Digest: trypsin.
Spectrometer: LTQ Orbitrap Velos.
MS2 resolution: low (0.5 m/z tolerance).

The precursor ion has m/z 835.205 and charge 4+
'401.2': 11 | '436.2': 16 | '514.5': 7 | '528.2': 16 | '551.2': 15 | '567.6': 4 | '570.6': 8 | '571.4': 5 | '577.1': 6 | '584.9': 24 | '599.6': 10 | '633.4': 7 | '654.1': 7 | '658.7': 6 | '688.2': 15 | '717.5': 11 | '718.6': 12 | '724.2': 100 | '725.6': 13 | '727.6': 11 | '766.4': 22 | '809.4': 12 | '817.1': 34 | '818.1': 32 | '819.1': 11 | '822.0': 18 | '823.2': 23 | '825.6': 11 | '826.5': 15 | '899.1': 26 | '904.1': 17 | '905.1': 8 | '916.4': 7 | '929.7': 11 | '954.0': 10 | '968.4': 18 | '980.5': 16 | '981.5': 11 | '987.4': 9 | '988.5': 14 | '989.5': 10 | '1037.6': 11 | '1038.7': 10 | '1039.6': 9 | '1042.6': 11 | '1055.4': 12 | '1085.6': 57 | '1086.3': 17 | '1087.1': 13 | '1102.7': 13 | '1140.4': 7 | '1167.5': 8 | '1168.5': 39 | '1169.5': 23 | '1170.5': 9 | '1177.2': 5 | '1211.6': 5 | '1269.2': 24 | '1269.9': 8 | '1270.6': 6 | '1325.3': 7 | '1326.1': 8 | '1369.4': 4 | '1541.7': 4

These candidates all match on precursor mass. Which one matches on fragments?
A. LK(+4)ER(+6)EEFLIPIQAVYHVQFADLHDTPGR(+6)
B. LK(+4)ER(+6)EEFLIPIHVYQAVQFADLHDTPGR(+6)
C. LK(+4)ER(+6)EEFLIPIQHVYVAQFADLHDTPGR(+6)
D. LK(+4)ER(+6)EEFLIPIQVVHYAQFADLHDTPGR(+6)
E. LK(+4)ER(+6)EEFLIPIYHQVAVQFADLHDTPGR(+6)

The answer is E. How many b and y ions does each candidate match? 25 for A, 26 for B, 26 for C, 25 for D and 32 for E.

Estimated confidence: secure
Annotated peaks:
y_19 3+: 724.2
y_19 2+: 1085.6
b_9: 1168.5
y_16 2+: 899.1
b_9 2+: 584.9
b_21 2+: 1269.2
b_9 isotope: 1169.5
y_14 2+: 766.4
b_24 3+: 968.4
b_14 2+: 904.1
b_8 2+: 528.2
y_4: 436.2
y_5: 551.2
y_6: 688.2
b_18 2+: 1102.7
b_8: 1055.4
y_7 2+: 401.2
b_15 2+: 954.0
y_16 3+: 599.6
y_9: 987.4
b_22 2+: 1326.1
y_8: 916.4
b_10 2+: 633.4
b_20 2+: 1211.6
y_10 2+: 567.6